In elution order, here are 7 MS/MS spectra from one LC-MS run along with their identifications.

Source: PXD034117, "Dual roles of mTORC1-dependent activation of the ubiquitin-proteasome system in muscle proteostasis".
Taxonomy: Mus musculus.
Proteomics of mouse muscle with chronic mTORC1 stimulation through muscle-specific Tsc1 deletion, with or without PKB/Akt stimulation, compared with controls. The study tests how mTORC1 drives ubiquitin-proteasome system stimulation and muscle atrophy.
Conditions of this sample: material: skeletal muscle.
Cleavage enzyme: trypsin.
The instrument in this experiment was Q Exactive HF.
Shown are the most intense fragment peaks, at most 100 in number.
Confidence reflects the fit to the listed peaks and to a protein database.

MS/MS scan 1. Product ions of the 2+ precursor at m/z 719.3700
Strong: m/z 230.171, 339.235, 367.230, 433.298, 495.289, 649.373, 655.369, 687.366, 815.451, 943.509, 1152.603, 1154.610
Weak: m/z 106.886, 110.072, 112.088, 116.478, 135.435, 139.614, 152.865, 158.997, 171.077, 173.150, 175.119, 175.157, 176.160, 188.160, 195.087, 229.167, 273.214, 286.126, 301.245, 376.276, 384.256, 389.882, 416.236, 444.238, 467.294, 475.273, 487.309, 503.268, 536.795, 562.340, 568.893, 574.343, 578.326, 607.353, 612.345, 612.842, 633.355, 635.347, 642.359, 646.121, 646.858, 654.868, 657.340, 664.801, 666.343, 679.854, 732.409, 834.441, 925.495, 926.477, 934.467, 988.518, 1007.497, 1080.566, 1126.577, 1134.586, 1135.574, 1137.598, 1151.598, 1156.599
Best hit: (tmt)-HQM(ox)M(ox)SEGK(tmt) (confident, 99%)
Explained intensity: 41%
Protein's organism: Mus musculus
Peak labels: 110.072: Imm-H; 230.171: whole tag; 339.235: a1; 367.230: b1; 376.276: y1; 433.298: y2; 467.294: a2; 495.289: b2; 562.340: y3; 578.326: b3-CH4SO; 649.373: y4; 687.366: parent-CH4SO++; 732.409: y5-CH4SO

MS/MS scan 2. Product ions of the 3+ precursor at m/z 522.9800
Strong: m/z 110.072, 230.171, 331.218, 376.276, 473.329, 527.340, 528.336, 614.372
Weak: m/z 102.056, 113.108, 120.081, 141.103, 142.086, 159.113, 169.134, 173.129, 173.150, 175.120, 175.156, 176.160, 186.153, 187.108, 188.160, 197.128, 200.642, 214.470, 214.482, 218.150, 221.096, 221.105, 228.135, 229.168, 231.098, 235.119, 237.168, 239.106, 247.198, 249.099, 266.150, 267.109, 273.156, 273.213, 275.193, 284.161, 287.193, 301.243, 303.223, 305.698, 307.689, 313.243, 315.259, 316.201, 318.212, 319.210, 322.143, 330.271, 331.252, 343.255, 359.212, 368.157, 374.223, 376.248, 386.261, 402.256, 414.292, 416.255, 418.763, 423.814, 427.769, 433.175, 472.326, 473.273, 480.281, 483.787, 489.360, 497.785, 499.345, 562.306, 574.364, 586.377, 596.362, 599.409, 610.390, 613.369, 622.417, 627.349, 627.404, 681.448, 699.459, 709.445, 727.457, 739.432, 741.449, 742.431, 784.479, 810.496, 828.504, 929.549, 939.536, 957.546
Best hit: (tmt)-TPVSITEHPK(tmt) (confident, 99%)
Explained intensity: 68%
Protein's organism: Mus musculus
Peak labels: 102.056: Imm-E; 110.072: Imm-H; 159.113: internal-VS-CO; 169.134: internal-PV-CO; 187.108: internal-VS; 197.128: internal-PV; 230.171: whole tag; 231.098: internal-TE; 235.119: internal-HP; 237.168: y2++; 249.099: internal-EH-H2O; 266.150: internal-PVS-H2O; 267.109: internal-EH; 284.161: internal-PVS; 303.223: a1; 305.698: y3++; 331.218: b1; 368.157: internal-TEH; 376.276: y1; 473.329: y2; 499.345: a3; 527.340: b3; 586.377: a4; 596.362: b4-H2O; 610.390: y3; 614.372: b4; 699.459: a5; 709.445: b5-H2O; 727.457: b5; 739.432: y4; 810.496: b6-H2O; 828.504: b6; 929.549: a7; 939.536: b7-H2O; 957.546: b7

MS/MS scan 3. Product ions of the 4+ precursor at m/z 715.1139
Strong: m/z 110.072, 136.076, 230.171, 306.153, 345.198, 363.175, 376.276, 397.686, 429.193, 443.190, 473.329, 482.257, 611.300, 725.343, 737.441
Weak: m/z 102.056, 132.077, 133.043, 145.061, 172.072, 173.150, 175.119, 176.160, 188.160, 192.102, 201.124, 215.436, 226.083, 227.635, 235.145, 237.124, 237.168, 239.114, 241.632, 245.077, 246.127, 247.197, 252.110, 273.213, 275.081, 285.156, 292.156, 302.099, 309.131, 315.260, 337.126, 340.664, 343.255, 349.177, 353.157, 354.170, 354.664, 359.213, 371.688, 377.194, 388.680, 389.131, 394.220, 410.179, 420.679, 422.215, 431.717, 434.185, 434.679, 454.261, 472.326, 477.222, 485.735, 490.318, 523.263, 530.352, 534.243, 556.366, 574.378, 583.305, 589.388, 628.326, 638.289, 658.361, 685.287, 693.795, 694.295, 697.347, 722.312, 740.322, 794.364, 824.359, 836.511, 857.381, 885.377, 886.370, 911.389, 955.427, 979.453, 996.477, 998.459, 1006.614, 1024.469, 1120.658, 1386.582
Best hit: (tmt)-DHENC(cam)ISGEDITHNGIVYTPK(tmt) (confident, 99%)
Explained intensity: 73%
Protein's organism: Mus musculus
Peak labels: 102.056: Imm-E; 110.072: Imm-H; 133.043: Imm-C(cam); 136.076: Imm-Y; 145.061: internal-SG; 172.072: internal-NG; 201.124: internal-IS; 230.171: whole tag; 237.168: y2++; 239.114: internal-TH; 241.632: b2++; 245.077: internal-ED; 252.110: internal-HN; 275.081: internal-NC(cam); 285.156: internal-NGI; 302.099: internal-GED; 306.153: b3++; 309.131: internal-HNG; 345.198: b1; 353.157: internal-THN; 354.170: b4-H2O++; 354.664: b4-NH3++; 363.175: b4++; 376.276: y1; 389.131: internal-SGED; 410.179: internal-THNG; 422.215: internal-HNGI; 434.185: b5-H2O++; 434.679: b5-NH3++; 443.190: b5++; 454.261: a2; 473.329: y2; 482.257: b2; 534.243: b7-H2O++; 556.366: y3-H2O; 574.378: y3; 583.305: a3; 611.300: b3; 658.361: y16+++; 685.287: b10-NH3++; 693.795: b10++; 694.295: b10++ iso1; 697.347: a4; 725.343: b4; 737.441: y4; 836.511: y5; 857.381: a5; 885.377: b5; 998.459: b6; 1006.614: y7; 1120.658: y8; 1386.582: b10

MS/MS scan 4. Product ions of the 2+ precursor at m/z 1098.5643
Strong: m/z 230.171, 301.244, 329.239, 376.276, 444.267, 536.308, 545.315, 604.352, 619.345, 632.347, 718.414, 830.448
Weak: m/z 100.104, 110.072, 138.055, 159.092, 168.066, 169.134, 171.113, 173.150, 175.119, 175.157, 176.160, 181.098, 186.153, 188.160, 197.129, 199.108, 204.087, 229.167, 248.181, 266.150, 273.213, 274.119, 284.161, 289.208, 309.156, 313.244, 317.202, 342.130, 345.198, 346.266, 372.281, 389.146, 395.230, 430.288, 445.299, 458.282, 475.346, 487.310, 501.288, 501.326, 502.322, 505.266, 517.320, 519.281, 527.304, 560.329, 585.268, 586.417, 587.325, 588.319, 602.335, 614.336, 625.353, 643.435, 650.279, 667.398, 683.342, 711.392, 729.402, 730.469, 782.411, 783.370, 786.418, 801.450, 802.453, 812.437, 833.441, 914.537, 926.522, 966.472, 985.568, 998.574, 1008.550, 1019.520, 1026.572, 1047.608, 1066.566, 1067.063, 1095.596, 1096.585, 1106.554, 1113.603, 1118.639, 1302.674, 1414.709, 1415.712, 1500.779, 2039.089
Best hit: (tmt)-VDTSPTPVSWDVM(ox)C(cam)K(tmt) (confident, 99%)
Explained intensity: 72%
Peak labels: 159.092: Imm-W; 230.171: whole tag; 266.150: internal-PVS-H2O; 284.161: internal-PVS; 301.244: a1; 329.239: b1; 376.276: y1; 389.146: internal-SWD; 395.230: internal-PTPV; 444.267: b2; 517.320: a3; 519.281: y2-NH3; 527.304: b3-H2O; 536.308: y2; 545.315: b3; 585.268: internal-PVSWD; 604.352: a4; 614.336: b4-H2O; 619.345: y3-CH4SO; 632.347: b4; 683.342: y3; 711.392: b5-H2O; 718.414: y4-CH4SO; 729.402: b5; 782.411: y4; 802.453: a6; 812.437: b6-H2O; 830.448: b6; 833.441: y5-CH4SO; 998.574: a8; 1008.550: b8-H2O; 1019.520: y6-CH4SO; 1026.572: b8; 1066.566: parent-CH4SO++; 1095.596: b9-H2O; 1106.554: y7-CH4SO; 1113.603: b9; 1302.674: y9-CH4SO; 1414.709: b11; 1415.712: b11 iso1; 1500.779: y11-CH4SO
Further peaks fit a co-eluting peptide: (tmt)-SPPNPENIAPGYSGPLK(tmt), charge 2, m/z 1098.61; its peaks: 586.417: y3; 625.353: b4; 643.435: y4; 730.469: y5; 1047.608: y8; 1118.639: y9

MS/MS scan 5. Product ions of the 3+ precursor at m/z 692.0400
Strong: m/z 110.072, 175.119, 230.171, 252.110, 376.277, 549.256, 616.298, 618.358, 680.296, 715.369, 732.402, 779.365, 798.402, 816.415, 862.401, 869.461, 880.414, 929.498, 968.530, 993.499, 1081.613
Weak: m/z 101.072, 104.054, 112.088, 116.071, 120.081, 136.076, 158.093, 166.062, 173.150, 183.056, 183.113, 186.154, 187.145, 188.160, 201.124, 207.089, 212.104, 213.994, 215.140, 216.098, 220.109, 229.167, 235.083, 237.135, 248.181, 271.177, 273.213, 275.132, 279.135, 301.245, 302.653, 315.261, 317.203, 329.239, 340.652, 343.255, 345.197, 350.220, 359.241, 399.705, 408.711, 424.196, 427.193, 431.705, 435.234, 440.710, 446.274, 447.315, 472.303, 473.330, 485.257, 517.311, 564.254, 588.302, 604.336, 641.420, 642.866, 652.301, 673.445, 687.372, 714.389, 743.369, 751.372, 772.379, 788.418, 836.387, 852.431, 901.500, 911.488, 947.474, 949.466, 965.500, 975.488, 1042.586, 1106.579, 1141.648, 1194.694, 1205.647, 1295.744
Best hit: (tmt)-DM(ox)GMVTILVHNTASALR (confident, 99%)
Explained intensity: 76%
Protein's organism: Mus musculus
Peak labels: 104.054: Imm-M; 110.072: Imm-H; 112.088: Imm-R-NH3; 158.093: y1-NH3; 175.119: y1; 183.113: internal-VT-H2O; 187.145: internal-TI-CO; 201.124: internal-VT; 215.140: internal-TI; 216.098: internal-NT; 230.171: whole tag; 237.135: internal-VH; 252.110: internal-HN; 271.177: y2-NH3; 317.203: a1; 345.197: b1; 350.220: internal-LVH; 359.241: y3; 424.196: internal-HNTA; 435.234: y8++; 446.274: y4; 485.257: b3-CH4SO; 517.311: y5; 549.256: b3; 616.298: b4-CH4SO; 618.358: y6; 652.301: a4; 680.296: b4; 714.389: y7-H2O; 715.369: y7-NH3; 732.402: y7; 751.372: a5; 779.365: b5; 816.415: b6-CH4SO; 852.431: y8-NH3; 862.401: b6-H2O; 869.461: y8; 880.414: b6; 929.498: b7-CH4SO; 965.500: a7; 968.530: y9; 975.488: b7-H2O; 993.499: b7; 1042.586: b8-CH4SO; 1081.613: y10; 1106.579: b8; 1141.648: b9-CH4SO; 1194.694: y11; 1205.647: b9; 1295.744: y12

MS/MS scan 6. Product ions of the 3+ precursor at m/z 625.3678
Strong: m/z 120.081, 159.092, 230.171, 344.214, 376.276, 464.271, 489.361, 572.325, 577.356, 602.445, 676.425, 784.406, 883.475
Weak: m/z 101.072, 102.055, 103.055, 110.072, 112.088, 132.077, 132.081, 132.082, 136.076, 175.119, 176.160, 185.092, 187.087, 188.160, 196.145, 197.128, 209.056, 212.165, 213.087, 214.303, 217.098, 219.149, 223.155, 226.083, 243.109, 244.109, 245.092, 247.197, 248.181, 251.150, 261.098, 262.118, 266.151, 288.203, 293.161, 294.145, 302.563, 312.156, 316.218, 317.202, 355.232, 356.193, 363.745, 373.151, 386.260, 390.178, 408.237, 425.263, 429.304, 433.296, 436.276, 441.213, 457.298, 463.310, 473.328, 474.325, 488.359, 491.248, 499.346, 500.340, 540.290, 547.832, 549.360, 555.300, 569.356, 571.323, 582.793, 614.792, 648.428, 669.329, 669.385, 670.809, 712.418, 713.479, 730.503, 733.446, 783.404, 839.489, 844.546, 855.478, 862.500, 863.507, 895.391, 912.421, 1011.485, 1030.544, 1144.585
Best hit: (tmt)-NLDPDVFNQIIK(tmt) (confident, 99%)
Explained intensity: 67%
Protein's organism: Mus musculus
Peak labels: 101.072: Imm-Q; 120.081: Imm-F; 185.092: internal-DP-CO; 213.087: internal-DP; 230.171: whole tag; 243.109: internal-NQ; 262.118: internal-FN; 312.156: internal-PDV; 316.218: a1; 344.214: b1; 355.232: internal-QII; 356.193: internal-NQI; 376.276: y1; 390.178: internal-FNQ; 429.304: a2; 457.298: b2; 489.361: y2; 555.300: b3-NH3; 572.325: b3; 602.445: y3; 713.479: y4-NH3; 730.503: y4; 784.406: b5; 844.546: y5; 855.478: a6; 883.475: b6; 1030.544: b7; 1144.585: b8
Further peaks fit a co-eluting peptide: (tmt)-SFLVWVNEEDHLR, charge 3, m/z 625.00; its peaks: 175.119: y1; 288.203: y2; 425.263: y3; 464.271: b2; 540.290: y4; 577.356: b3; 669.329: y5; 676.425: b4; 862.500: b5; 912.421: y7; 1011.485: y8

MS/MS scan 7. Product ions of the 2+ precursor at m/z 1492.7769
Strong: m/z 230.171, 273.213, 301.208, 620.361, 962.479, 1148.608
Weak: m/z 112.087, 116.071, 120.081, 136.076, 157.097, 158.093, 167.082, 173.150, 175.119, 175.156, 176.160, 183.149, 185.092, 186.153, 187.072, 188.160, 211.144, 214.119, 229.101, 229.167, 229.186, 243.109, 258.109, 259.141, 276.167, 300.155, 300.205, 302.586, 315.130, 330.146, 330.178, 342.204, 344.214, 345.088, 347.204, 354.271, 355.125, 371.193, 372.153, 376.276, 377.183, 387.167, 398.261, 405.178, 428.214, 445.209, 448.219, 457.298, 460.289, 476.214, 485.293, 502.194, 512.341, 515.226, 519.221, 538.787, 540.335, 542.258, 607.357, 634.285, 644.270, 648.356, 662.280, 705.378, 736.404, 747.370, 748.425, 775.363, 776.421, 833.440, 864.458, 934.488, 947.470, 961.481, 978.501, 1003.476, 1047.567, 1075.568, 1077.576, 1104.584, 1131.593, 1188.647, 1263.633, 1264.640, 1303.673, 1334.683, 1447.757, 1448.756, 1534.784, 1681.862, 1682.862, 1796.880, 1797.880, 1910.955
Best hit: (tmt)-APSYGAGELLDFSLADAVNQEFLATR (confident, 99%)
Explained intensity: 83%
Protein's organism: Mus musculus
Peak labels: 112.087: Imm-R-NH3; 120.081: Imm-F; 136.076: Imm-Y; 157.097: internal-PS-CO; 158.093: y1-NH3; 167.082: internal-PS-H2O; 175.119: y1; 185.092: internal-PS; 187.072: internal-GE; 214.119: internal-VN; 230.171: whole tag; 243.109: internal-NQ; 258.109: internal-QE; 259.141: y2-NH3; 273.213: a1; 276.167: y2; 300.155: internal-GEL; 301.208: b1; 315.130: internal-GAGE; 330.178: y3-NH3; 342.204: internal-LLD; 347.204: y3; 371.193: internal-AGEL; 372.153: internal-NQE; 387.167: internal-QEF-H2O; 398.261: b2; 405.178: internal-QEF; 457.298: a3; 460.289: y4; 476.214: internal-PSYGA; 485.293: b3; 519.221: internal-NQEF; 607.357: y5; 620.361: a4; 648.356: b4; 705.378: b5; 736.404: y6; 748.425: a6; 776.421: b6; 833.440: b7; 864.458: y7; 934.488: a8; 961.481: y8-NH3; 962.479: b8; 978.501: y8; 1047.567: a9; 1075.568: b9; 1077.576: y9; 1148.608: y10; 1188.647: b10; 1263.633: y11; 1264.640: y11 iso1; 1303.673: b11; 1334.683: y12; 1447.757: y13; 1448.756: y13 iso1; 1534.784: y14; 1681.862: y15; 1682.862: y15 iso1; 1796.880: y16; 1797.880: y16 iso1